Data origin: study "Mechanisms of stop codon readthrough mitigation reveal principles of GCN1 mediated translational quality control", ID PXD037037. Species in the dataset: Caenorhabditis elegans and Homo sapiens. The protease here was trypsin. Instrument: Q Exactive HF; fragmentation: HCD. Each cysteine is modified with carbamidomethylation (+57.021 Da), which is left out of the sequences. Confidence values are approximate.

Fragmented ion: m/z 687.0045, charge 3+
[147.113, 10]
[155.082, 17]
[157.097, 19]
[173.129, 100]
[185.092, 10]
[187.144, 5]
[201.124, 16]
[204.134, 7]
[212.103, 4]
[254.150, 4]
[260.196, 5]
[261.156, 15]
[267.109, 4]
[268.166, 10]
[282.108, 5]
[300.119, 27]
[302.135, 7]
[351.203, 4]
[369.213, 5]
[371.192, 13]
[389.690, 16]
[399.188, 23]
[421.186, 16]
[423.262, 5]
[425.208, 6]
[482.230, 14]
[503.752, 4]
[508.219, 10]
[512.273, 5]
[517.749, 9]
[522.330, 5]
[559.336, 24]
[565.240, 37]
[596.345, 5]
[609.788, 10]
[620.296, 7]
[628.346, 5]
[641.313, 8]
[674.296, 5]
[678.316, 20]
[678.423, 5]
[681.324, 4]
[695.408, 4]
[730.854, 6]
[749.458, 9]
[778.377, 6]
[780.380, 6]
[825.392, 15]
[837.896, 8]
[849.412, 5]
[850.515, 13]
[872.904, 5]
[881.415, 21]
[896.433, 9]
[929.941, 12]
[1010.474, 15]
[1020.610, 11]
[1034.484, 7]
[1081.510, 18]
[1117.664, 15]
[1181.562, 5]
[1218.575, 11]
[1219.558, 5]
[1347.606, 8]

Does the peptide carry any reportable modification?
No, none to report.

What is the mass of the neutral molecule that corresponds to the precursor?
The calculation (m/z − 1.00728) × 3 returns 2057.992 Da.

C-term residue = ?
Lysine (K)

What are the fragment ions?
147.113 is y1; 204.134 is y2; 261.156 is y3; 421.186 is y4; 508.219 is y5; 565.240 is y6; 825.392 is y8; 896.433 is y9; 1010.474 is y10; 1081.510 is y11; 1218.575 is y12; 609.788 is y12++; 1347.606 is y13; 730.854 is y14++; 780.380 is y15++; 837.896 is y16++; 881.415 is y17++; 929.941 is y18++; 620.296 is y18+++; 201.124 is b2; 872.904 is y17-NH3++; 482.230 is b5-H2O; 173.129 is a2; 681.324 is precursor-NH3+++; 157.097 is PS-CO internal; 185.092 is PS internal; 267.109 is EH internal; 282.108 is PSD-H2O internal; 300.119 is PSD internal; 302.135 is SDV internal; 399.188 is PSDV internal; 512.273 is PSDVI internal; 641.313 is PSDVIE internal

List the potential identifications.
SIPSDVIEHANAFLGSCGGK
Probability: 99%